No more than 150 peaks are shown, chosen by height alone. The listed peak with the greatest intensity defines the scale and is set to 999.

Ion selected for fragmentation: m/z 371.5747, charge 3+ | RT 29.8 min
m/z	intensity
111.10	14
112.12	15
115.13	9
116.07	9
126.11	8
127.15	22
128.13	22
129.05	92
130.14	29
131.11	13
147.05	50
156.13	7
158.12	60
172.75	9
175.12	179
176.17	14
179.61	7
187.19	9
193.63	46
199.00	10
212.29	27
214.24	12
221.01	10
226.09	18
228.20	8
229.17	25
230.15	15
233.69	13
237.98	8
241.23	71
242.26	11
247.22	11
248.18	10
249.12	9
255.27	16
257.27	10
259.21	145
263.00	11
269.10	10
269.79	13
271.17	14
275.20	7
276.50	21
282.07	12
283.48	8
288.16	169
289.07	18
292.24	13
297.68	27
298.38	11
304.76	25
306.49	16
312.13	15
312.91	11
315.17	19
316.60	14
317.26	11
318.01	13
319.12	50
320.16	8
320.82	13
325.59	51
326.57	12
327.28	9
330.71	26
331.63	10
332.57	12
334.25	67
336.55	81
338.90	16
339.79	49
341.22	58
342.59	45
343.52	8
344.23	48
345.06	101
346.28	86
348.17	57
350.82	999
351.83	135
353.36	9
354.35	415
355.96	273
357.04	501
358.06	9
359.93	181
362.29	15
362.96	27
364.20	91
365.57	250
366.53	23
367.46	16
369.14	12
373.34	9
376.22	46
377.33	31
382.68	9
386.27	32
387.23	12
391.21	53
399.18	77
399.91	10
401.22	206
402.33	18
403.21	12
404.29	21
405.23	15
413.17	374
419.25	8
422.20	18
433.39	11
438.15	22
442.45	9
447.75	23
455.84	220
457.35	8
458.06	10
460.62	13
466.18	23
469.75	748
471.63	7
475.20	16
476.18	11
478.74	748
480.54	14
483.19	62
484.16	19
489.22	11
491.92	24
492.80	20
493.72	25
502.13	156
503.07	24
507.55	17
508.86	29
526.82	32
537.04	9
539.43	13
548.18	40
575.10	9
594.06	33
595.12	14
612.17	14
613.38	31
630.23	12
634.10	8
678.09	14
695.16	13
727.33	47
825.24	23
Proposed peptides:
1. [+229.1629]-RPQTLLR (prob. 99%)
Calculated mass: 1111.7029 Da; Backbone bonds with an ion: 6 of 6; Organism: Mus musculus; Precursor neutral mass: 1111.702 Da; Residues the ladder does not order: none
Annotation: b6(2+) (469.75) | b4(2+) (357.04) | b5(2+) (413.17) | precursor-H2O(3+) (365.57) | y3 (401.22) | y1 (175.12) | y2 (288.16) | y4 (502.13) | y6(2+) (364.20) | b2 (483.19) | y6 (727.33) | b1 (386.27) | y4 isotope (503.07) | b2 isotope (484.16) | y3 isotope (402.33)

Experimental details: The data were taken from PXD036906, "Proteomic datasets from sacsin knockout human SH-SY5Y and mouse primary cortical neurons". This one is from Mus musculus. Protease: trypsin. Fragmentation technique: CID. The fragment scans are low resolution (about ±0.5 m/z).